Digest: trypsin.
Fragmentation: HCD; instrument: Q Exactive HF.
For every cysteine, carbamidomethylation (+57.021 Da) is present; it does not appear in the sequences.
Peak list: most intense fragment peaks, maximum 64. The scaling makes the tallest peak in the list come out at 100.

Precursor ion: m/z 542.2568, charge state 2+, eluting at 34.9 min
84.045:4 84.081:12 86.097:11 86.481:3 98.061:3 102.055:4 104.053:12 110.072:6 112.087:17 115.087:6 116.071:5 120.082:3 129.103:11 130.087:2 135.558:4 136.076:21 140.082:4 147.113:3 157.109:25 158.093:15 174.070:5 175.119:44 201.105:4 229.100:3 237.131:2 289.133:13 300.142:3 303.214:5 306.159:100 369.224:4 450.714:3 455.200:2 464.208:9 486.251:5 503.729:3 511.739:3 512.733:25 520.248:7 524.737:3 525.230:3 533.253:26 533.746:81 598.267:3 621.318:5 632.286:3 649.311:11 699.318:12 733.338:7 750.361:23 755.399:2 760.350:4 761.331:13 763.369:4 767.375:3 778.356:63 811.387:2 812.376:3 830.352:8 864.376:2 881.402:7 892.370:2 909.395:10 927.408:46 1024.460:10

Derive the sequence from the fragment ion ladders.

Precursor m/z 542.2568, charge 2+, neutral mass 1082.499 Da.

Stepping through the y ions from the C-terminus, beginning from water plus a proton (19.018):
y1 175.119: +156.101 = R
y2 306.159: +131.040 = M
y4 598.267: +292.108 = possibly E + Y
y5 699.318: +101.051 = T
y6 830.352: +131.034 = M
y7 927.408: +97.056 = P
Whole peptide (MH+) minus the last y ion: 156.10 = R

The b ladder begins at 1.007 (a proton) and is read from the N-terminus:
b(n) 486.251: +485.244 = an unread stretch
b(n) 649.311: +163.060 = Y
b(n) 778.356: +129.045 = E
b(n) 909.395: +131.039 = M
What is left from the last b ion to MH+ less water: 156.10 = R

Calculated mass 1082.500 Da; matched peptide RPMTYEMR.

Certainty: near certain, 99%
Fragment assignments: y2 (306.159), precursor-17(2+) (533.746), b6 (778.356), y7 (927.408), y1 (175.119), precursor-18(2+) (533.253), y1-18 (157.109), a6 (750.361), imm(Y) (136.076), imm(R-17) (112.087), y1-17 (158.093), y2-17 (289.133), b6-17 (761.331), imm(M) (104.053), y5 (699.318), b5 (649.311), b7 (909.395), y7(2+) (464.208), y6 (830.352), a7 (881.402), b4 (486.251), a5 (621.318), internal-PM-28 (201.105), imm(E) (102.055), imm(E-18) (84.045), b6-18 (760.350), internal-PM (229.100), b5-17 (632.286), y4 (598.267), b7(2+) (455.200), b2-17 (237.131), b7-17 (892.370)